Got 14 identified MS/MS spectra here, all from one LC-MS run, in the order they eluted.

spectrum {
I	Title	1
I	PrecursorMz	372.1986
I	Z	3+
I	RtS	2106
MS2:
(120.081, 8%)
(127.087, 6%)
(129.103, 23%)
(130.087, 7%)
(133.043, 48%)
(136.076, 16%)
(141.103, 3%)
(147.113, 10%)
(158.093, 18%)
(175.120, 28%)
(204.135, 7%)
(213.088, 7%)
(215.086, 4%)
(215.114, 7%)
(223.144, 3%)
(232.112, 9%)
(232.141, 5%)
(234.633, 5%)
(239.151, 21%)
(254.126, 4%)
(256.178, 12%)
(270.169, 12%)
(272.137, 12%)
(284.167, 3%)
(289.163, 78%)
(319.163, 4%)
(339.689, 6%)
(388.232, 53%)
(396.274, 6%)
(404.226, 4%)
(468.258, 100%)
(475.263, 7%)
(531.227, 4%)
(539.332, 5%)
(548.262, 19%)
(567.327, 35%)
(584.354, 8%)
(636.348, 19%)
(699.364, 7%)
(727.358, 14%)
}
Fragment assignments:
120.081	b2-NH3 2+
133.043	Imm-C(cam)
158.093	y1-NH3
175.120	y1
213.088	PD internal
215.114	y2-NH3
232.141	y2
234.633	b4 2+
239.151	b2-NH3
256.178	b2
272.137	y3-NH3
284.167	b5 2+
289.163	y3
388.232	y4
468.258	b4
539.332	a5
548.262	y5
567.327	b5
699.364	a6
727.358	b6
Best hit: VRPDVC(cam)VGGR (near certain, 99%)

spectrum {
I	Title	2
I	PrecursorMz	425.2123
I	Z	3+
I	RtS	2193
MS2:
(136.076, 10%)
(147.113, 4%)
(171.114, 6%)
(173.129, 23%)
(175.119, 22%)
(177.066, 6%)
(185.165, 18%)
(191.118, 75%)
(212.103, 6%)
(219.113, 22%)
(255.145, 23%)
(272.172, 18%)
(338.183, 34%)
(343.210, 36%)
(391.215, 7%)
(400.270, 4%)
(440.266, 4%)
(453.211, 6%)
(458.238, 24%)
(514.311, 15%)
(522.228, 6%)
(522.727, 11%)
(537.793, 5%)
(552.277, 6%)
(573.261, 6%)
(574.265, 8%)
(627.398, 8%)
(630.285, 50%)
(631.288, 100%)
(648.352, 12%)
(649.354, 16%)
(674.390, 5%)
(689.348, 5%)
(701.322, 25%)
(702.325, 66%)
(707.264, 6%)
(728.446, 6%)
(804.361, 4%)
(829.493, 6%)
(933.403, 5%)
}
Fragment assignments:
136.076	Imm-Y
175.119	y1
185.165	a2
338.183	y2
453.211	y3
522.228	y8-H2O 2+
522.727	y8-NH3 2+
552.277	y4
804.361	y6
933.403	y7
Best hit: LVQEDHVDYR (near certain, 99%)
Probable co-eluting peptide: TPGGMTTLNKPR/3 at m/z 424.90, with y2 272.172, y3 400.270, y4 514.311, y5 627.398, y6 728.446, y7 829.493

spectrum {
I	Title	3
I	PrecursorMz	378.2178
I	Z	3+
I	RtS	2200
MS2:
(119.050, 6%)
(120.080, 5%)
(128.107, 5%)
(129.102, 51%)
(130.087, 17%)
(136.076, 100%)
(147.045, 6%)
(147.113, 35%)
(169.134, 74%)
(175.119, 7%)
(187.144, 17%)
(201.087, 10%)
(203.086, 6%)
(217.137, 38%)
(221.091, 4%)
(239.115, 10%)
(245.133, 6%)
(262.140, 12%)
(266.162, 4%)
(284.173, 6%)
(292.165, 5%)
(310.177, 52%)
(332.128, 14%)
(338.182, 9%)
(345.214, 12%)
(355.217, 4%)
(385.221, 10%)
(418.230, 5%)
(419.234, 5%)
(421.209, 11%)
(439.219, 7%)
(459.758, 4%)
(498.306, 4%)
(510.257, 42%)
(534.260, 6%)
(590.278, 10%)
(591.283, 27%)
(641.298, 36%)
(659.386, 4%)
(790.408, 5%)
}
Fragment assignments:
129.102	y1-H2O
130.087	y1-NH3
136.076	Imm-Y
147.113	y1
187.144	a2
266.162	y2-H2O
284.173	y2
385.221	y3
421.209	KEY internal
459.758	y7 2+
498.306	y4
790.408	y6
Best hit: TLKEYLTHK (near certain, 99%)

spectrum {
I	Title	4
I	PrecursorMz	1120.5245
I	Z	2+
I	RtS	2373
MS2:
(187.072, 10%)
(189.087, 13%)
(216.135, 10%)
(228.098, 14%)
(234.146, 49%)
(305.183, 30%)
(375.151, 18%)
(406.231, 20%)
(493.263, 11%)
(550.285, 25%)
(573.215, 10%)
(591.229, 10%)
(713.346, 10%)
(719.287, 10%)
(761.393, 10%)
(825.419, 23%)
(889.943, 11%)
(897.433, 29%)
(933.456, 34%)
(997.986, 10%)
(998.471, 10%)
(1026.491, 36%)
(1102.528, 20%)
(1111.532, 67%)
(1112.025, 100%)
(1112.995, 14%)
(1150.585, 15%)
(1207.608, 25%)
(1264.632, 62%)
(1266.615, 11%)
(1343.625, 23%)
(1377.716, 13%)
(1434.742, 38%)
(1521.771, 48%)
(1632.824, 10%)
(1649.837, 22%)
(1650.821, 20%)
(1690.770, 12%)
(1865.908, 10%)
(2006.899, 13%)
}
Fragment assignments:
187.072	GE internal
189.087	b2
216.135	y2-H2O
228.098	b3-H2O
234.146	y2
305.183	y3
375.151	b4
406.231	y4
493.263	y5
550.285	y6
573.215	b6-H2O
591.229	b6
713.346	y7
719.287	b7
761.393	y16 2+
825.419	y17 2+
889.943	y18 2+
897.433	y9
933.456	y19 2+
997.986	y20 2+
1026.491	y21 2+
1111.532	precursor-H2O 2+
1112.025	precursor-NH3 2+
1150.585	y11
1207.608	y12
1264.632	y13
1343.625	b14
1377.716	y14
1434.742	y15
1521.771	y16
1649.837	y17
1690.770	b17
1865.908	y19
2006.899	b21
Best hit: STGESEQSGLGGPRPSYGSTASK (near certain, 99%)

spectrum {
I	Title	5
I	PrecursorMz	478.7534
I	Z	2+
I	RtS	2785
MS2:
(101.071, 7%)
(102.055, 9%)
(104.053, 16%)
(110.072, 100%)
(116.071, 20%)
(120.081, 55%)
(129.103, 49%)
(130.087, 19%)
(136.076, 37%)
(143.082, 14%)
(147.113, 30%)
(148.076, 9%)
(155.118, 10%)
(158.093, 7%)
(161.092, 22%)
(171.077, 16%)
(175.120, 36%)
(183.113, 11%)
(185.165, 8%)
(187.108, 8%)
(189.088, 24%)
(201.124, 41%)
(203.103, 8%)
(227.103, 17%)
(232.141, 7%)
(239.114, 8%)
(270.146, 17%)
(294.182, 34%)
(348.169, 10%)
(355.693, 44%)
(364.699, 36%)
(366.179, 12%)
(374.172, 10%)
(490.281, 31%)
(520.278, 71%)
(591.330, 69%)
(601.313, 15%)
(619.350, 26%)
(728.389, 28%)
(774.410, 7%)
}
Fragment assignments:
104.053	Imm-M
110.072	Imm-H
158.093	y1-NH3
175.120	y1
201.124	a2
239.114	HT internal
348.169	b3-H2O
355.693	y6-H2O 2+
364.699	y6 2+
366.179	b3
490.281	y4
591.330	y5
728.389	y6
Best hit: DIHTAMLR (near certain, 98%)

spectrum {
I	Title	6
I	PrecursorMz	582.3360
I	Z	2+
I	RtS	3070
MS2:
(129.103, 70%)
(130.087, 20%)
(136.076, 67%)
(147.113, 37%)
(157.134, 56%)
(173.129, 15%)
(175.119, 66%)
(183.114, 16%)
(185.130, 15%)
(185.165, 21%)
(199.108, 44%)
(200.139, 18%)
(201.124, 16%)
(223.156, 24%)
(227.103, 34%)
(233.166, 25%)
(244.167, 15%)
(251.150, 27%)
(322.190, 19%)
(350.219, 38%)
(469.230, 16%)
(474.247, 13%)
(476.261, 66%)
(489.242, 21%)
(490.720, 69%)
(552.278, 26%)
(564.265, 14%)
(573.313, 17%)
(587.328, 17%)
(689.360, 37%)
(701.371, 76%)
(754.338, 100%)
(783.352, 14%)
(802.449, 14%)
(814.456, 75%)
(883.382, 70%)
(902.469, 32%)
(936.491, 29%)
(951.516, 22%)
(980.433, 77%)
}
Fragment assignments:
175.119	y1
185.165	a2
350.219	b3
474.247	y4
476.261	y8 2+
587.328	y5
701.371	y6
814.456	y7
951.516	y8
Best hit: LVHLNLANNR (near certain, 99%)
Probable co-eluting peptide: AIPESDTEFR/2 at m/z 582.78, with b2 185.130, y2 322.190, y4 552.278, y6 754.338, y7 883.382, y8 980.433

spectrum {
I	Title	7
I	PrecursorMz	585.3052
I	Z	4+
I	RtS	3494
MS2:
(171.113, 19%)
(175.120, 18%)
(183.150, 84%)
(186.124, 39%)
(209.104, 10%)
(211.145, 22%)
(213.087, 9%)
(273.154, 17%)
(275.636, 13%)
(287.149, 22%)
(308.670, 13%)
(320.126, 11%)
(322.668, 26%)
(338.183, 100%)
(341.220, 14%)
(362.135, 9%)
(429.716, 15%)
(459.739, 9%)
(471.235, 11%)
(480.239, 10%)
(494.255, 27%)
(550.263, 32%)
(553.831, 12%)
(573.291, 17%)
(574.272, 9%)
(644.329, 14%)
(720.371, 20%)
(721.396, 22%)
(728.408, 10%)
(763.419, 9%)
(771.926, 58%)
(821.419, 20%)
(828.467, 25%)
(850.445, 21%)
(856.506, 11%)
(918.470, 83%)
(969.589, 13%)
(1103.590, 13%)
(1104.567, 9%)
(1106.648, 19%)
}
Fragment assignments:
171.113	b2
175.120	y1
183.150	LP-CO internal
186.124	GK internal
209.104	AH internal
211.145	LP internal
213.087	PD internal
275.636	y4 2+
287.149	b5 2+
322.668	b6 2+
338.183	y2
429.716	b8 2+
459.739	y8 2+
471.235	b9-H2O 2+
480.239	b9 2+
550.263	y4
573.291	b5
644.329	b6
720.371	y6
821.419	y7
918.470	y8
1103.590	y10
Best hit: VAHQHAVDTYLGKPTGLPDYR (near certain, 99%)

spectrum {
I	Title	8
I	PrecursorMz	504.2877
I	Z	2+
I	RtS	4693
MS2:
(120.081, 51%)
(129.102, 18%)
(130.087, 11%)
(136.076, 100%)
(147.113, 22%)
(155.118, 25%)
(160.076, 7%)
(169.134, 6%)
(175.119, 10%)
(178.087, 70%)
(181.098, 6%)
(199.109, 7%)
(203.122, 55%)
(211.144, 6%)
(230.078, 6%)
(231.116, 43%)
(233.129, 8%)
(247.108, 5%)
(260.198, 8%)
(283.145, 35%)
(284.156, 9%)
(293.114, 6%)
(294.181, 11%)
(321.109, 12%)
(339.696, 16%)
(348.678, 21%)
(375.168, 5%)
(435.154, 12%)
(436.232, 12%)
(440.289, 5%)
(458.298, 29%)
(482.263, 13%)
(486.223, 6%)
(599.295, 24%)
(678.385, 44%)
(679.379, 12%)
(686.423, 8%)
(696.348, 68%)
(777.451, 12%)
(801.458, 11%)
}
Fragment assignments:
120.081	Imm-F
129.102	y1-H2O
130.087	y1-NH3
147.113	y1
203.122	a2
231.116	b2
339.696	y6 2+
482.263	y4
678.385	y6
777.451	y7
Best hit: VMVPVSFTK (very likely, 90%)

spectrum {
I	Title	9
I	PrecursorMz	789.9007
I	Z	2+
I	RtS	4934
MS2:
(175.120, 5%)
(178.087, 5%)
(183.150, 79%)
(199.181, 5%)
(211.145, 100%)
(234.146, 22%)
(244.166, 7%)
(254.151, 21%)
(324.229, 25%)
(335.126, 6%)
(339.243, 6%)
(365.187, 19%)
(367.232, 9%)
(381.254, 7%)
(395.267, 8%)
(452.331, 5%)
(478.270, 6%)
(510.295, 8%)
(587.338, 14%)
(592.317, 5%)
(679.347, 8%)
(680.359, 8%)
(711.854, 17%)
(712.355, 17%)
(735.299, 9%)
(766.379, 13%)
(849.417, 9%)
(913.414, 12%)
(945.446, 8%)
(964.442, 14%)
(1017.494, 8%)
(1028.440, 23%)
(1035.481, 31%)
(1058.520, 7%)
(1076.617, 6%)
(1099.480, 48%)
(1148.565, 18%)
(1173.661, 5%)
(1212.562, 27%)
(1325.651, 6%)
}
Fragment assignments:
234.146	y2
254.151	b3
324.229	PLI internal
339.243	a4
365.187	y3
367.232	b4
395.267	PLIA internal
478.270	y4
510.295	PLIAD internal
592.317	y5
679.347	y6
711.854	y13 2+
712.355	y13 2+ 13C
766.379	y7
849.417	y8-CH4SO
913.414	y8
964.442	y9-CH4SO
1028.440	y9
1035.481	y10-CH4SO
1099.480	y10
1148.565	y11-CH4SO
1212.562	y11
1325.651	y12
Best hit: GVPLIADM(ox)SSNIMSK (near certain, 99%)

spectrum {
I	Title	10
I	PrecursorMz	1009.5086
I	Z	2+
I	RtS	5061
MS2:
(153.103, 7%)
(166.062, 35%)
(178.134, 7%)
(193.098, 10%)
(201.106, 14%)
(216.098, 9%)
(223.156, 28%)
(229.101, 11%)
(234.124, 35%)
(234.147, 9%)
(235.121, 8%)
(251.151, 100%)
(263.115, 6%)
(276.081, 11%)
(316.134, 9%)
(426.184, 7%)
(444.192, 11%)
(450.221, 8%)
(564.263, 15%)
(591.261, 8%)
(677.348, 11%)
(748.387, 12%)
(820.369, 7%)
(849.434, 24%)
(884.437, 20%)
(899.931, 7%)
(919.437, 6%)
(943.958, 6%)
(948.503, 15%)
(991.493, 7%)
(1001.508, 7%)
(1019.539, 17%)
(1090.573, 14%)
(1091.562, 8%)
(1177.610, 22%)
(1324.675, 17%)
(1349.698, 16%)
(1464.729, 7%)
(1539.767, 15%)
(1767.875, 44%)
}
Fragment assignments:
201.106	PM-CO internal
216.098	SQ internal
223.156	a2
229.101	PM internal
234.147	y2
235.121	HP internal
251.151	b2
316.134	PMS internal
444.192	PMSQ internal
450.221	y4
564.263	y5
591.261	PMSQF internal
677.348	y6
748.387	y7
849.434	y8
884.437	y17 2+
943.958	y18-H2O 2+
948.503	y9
1019.539	y10
1090.573	y11
1177.610	y12
1324.675	y13
1539.767	y15
1767.875	y17
Best hit: LHPMSQFSAAVTALNSESK (near certain, 99%)

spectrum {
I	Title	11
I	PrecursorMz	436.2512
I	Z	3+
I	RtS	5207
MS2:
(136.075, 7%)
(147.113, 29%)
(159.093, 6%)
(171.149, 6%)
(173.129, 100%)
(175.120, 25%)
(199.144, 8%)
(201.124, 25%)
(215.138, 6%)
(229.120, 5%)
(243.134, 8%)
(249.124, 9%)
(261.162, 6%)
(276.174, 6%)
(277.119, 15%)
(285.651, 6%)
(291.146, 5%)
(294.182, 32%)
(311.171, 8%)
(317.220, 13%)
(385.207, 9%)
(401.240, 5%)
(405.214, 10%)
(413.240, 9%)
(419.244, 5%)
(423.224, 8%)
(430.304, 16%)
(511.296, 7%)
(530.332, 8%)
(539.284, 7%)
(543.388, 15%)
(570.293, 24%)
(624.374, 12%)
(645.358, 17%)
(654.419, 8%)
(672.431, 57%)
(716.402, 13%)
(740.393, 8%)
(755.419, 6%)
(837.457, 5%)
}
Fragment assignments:
147.113	y1
285.651	y4 2+
294.182	y2
405.214	y3-H2O
423.224	y3
570.293	y4
624.374	b6
740.393	y6
837.457	y7
Best hit: IKVEPGLFEFK (near certain, 99%)
Probable co-eluting peptide: SLEILGIK/2 at m/z 436.78, with b2 201.124, y3 317.220, y4 430.304, y5 543.388, y6 672.431

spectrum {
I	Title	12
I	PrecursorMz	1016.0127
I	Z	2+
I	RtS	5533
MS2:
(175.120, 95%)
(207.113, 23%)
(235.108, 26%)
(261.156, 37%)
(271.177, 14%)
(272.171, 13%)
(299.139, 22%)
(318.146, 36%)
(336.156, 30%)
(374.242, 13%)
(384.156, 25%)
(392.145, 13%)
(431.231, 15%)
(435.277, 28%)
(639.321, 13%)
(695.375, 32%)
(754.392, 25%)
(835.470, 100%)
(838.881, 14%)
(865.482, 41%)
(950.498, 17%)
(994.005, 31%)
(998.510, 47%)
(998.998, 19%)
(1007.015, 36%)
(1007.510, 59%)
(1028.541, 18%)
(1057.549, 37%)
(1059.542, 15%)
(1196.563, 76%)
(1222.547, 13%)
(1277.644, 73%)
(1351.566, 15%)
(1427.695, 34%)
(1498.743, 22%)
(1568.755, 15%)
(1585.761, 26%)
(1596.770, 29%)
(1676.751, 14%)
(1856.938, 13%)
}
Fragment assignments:
175.120	y1
271.177	y2-NH3
299.139	a2
384.156	b3
435.277	y3
639.321	y11 2+
754.392	b6
835.470	y7
950.498	y8
1007.015	precursor-H2O 2+
1007.510	precursor-NH3 2+
1196.563	b10
1277.644	y11
1568.755	a14
1596.770	b14
Best hit: YYGLTRPTEDTGLEFLR (very likely, 90%)

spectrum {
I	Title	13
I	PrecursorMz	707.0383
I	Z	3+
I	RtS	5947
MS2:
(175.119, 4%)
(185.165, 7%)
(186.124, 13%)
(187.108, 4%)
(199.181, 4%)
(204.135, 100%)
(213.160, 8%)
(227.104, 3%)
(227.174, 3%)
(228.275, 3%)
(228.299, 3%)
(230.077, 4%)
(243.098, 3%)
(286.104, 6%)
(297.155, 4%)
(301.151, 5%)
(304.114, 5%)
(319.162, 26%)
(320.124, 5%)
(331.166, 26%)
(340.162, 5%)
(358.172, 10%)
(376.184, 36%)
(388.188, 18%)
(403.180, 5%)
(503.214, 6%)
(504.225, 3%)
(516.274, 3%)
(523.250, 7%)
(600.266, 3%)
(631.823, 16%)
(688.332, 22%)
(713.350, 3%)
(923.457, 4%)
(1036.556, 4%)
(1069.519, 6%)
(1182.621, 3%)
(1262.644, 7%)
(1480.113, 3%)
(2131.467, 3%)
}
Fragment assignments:
175.119	y1
286.104	b3-H2O
304.114	b3
403.180	b4
516.274	b5
631.823	y11 2+
923.457	y8
1036.556	y9
1262.644	y11
Best hit: SSEVLIIDPELDVDKSGFR (very likely, 90%)

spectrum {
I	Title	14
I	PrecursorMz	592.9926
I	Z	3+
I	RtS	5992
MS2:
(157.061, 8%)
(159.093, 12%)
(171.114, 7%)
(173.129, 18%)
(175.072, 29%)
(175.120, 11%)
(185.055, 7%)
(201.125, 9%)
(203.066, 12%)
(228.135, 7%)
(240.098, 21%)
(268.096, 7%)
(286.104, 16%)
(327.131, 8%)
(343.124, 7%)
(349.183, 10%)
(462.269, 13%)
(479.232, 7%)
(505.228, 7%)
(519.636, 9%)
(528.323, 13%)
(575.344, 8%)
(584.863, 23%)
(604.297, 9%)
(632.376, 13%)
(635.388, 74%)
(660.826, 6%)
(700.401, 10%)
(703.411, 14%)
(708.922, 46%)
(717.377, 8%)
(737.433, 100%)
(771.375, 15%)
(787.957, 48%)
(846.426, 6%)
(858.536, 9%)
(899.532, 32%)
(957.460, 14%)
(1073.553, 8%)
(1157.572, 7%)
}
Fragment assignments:
171.114	VA internal
173.129	LS-CO internal
175.072	a2
175.120	y1
185.055	b2-H2O
201.125	LS internal
203.066	b2
228.135	VAG internal
286.104	b3-H2O
343.124	b4-H2O
349.183	y3
462.269	y4
528.323	y10 2+
584.863	y11 2+
632.376	y6
635.388	y12 2+
703.411	y7
708.922	y13 2+
737.433	y14 2+
787.957	y15 2+
899.532	y9
Best hit: DSTGFTLRPVAGLLSSR (near certain, 99%)

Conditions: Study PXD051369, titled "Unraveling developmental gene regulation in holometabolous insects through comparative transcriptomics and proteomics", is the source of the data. Species sampled: Bombyx mori. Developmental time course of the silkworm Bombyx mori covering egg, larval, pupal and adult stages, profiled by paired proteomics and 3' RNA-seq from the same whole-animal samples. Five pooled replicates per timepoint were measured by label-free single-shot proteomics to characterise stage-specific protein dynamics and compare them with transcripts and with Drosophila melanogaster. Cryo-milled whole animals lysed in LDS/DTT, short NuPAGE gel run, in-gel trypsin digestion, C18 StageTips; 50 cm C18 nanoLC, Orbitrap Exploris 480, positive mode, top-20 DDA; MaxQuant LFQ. Conditions of this sample: material: whole animal; time: pupa, day 3 post-pupation; stage: pupa. enzyme=trypsin. Tandem mass spectra were obtained on Orbitrap Exploris 480 by means of HCD fragmentation.